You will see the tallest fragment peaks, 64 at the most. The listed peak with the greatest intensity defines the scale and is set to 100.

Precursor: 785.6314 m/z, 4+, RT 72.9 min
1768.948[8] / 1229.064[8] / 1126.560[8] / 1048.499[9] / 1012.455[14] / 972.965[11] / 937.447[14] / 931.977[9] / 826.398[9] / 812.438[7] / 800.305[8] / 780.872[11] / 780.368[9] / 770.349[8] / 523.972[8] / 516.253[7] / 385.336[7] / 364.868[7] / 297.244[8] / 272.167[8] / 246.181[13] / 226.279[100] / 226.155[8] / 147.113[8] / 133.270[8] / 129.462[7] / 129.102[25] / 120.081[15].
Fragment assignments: {"y1 +K": 147.11, "y2 +V": 246.18, "y8": 826.40, "y10 +GE": 1012.46, "y15 2+": 780.37, "y18 2+ +GKE": 937.45, "y19 2+ +A": 972.97, "b2 +KP": 226.16, "b9": 1048.50, "y1-H2O": 129.10, "imm. F": 120.08, "y15 2+ 13C": 780.87}
Likeliest peptide: KPMSQIFSEFAGKEPIAHEGEYTGSGDVK [90%]
Modifications: none | Elemental formula: C139H211N35O46S | Precursor error: -0.1 ppm | Share of listed intensity explained: 40% | Source protein: 2-oxoglutarate dehydrogenase, mitochondrial (CHLRE_12g537200v5, A0A2K3D581) | Residues: 318-346 | Taxon: Chlamydomonas reinhardtii | Neutral mass: 3138.496 Da | Stretches of unproven order: K1-P2, M3-E9, G12-E14, P15-E19, G20-E21, Y22-D27

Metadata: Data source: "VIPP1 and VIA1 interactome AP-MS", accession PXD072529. The study's record names Synechocystis sp. PCC 6803 and Chlamydomonas reinhardtii. Protease for the digest: trypsin. The method of fragmentation was HCD.